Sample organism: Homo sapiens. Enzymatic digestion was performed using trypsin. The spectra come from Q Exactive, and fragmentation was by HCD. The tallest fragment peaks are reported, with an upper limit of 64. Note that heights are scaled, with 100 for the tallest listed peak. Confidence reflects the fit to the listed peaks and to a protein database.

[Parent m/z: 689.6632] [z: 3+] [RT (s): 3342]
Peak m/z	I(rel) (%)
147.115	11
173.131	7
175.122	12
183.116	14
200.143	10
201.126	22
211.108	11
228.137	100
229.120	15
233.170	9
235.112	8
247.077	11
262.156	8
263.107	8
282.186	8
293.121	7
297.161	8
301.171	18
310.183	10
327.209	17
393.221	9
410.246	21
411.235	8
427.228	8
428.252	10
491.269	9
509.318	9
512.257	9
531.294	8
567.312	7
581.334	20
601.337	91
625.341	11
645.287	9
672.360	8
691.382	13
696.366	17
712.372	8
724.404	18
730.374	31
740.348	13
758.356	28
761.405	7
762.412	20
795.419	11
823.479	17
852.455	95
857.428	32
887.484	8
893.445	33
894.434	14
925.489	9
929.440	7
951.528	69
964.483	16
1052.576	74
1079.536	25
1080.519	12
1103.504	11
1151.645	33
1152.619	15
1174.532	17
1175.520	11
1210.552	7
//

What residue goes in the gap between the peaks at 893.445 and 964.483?
Gap of 71.038 observed, consistent with residue mass 71.037 for alanine (A).

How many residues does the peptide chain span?
Residues: 18.

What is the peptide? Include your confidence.
1. FDHSGTLVMDAYEPEISR: confident, 99%

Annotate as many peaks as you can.
175.122: y1; 235.112: a2; 262.156: y2; 263.107: b2; 301.171: y5++; 601.337: y5; 712.372: y6-H2O; 730.374: y6; 740.348: b7-H2O; 758.356: b7; 857.428: b8; 893.445: y7; 894.434: y16-NH3++; 964.483: y8; 1103.504: b10; 1174.532: b11; 1210.552: y10

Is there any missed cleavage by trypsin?
The peptide contains none.